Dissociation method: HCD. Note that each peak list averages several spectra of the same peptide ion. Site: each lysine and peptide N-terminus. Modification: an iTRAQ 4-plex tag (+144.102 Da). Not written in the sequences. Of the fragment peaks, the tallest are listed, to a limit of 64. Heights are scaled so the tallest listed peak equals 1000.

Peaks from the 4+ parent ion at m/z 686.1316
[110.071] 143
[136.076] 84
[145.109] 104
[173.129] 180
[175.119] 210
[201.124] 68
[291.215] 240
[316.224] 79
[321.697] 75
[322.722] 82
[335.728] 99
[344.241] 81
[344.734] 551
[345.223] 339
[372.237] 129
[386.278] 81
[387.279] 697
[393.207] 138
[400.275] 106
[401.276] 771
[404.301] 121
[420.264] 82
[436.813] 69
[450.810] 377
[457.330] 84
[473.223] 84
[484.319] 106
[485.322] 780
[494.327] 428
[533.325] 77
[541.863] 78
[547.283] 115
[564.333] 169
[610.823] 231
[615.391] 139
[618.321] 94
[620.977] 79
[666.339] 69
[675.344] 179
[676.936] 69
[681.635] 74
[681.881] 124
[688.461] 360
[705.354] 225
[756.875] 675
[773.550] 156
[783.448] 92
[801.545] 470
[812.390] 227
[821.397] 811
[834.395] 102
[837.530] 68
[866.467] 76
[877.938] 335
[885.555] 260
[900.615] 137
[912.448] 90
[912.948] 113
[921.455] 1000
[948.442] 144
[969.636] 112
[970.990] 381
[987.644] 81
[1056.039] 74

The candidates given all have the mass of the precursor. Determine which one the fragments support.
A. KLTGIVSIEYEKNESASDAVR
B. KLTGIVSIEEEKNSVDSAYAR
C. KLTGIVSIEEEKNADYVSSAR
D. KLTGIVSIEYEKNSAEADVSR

A, KLTGIVSIEYEKNESASDAVR.

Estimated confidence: 99%
Peak assignments: 136.076: imm Y, 145.109: cleaved tag, 173.129: int. SI-CO, 175.119: y1, 201.124: int. SI, 316.224: b3^2+, 335.728: b4-H2O^2+, 344.734: b4^2+, 345.223: y3, 401.276: b5^2+, 450.810: b6^2+, 485.322: b7-H2O^2+, 494.327: b7^2+, 541.863: b8-H2O^2+, 547.283: y5, 610.823: y10^2+, 615.391: b9^2+, 618.321: y6, 666.339: y11-H2O^2+, 675.344: y11^2+, 681.635: parent-H2O^4+, 681.881: parent-NH3^4+, 688.461: b4, 705.354: y7, 756.875: y12^2+, 773.550: a5, 801.545: b5, 812.390: y13-H2O^2+, 821.397: y13^2+, 834.395: y8, 877.938: y14^2+, 900.615: b6, 912.448: y15-H2O^2+, 912.948: y15-NH3^2+, 921.455: y15^2+, 948.442: y9, 969.636: b7-H2O, 970.990: y16^2+, 987.644: b7, 1056.039: y18^2+